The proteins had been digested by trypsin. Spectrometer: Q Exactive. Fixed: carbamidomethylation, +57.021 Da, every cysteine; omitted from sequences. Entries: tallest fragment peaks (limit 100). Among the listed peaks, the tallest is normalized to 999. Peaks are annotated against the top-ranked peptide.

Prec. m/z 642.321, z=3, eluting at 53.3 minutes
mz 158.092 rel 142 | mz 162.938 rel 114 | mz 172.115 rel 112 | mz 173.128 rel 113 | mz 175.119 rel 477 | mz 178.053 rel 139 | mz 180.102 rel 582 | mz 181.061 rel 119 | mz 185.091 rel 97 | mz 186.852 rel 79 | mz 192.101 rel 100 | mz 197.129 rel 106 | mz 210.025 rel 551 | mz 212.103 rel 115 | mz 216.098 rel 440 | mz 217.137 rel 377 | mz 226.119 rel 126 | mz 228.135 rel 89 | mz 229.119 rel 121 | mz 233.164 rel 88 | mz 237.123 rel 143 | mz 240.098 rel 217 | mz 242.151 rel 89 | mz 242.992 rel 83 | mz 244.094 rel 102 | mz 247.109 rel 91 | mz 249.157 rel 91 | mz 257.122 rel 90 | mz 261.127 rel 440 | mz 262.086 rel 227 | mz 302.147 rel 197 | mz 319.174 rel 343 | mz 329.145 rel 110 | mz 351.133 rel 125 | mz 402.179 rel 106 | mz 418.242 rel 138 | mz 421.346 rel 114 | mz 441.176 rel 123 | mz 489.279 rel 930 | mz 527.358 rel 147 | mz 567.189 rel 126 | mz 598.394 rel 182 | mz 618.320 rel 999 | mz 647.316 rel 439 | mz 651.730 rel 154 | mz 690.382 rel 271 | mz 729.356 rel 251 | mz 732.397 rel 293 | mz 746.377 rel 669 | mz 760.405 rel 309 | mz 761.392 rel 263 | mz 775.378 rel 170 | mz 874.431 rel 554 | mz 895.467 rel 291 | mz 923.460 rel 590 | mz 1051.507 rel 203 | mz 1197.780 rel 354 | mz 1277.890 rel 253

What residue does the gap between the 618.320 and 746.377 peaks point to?
The distance between the peaks is 128.057, which fits the residue mass of glutamine (Q), 128.059.

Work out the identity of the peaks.
y1+ 175.119 | y3+ 319.174 | y4+ 418.242 | y5+ 489.279 | y6+ 618.320 | y7+ 746.377 | y8+ 874.431 | y13++ 775.378 | b5+ 647.316 | b6+ 760.405 | b7+ 923.460 | b8+ 1051.507 | y1-NH3+ 158.092 | y3-NH3+ 302.147 | y7-NH3+ 729.356 | a2+ 233.164 | a7+ 895.467 | int(AVG) 228.135 | int(DL) 229.119 | int(QQ) 257.122 | int(QEA) 329.145

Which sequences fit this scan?
1. LFDRDLYQQQEAVGSR [confident]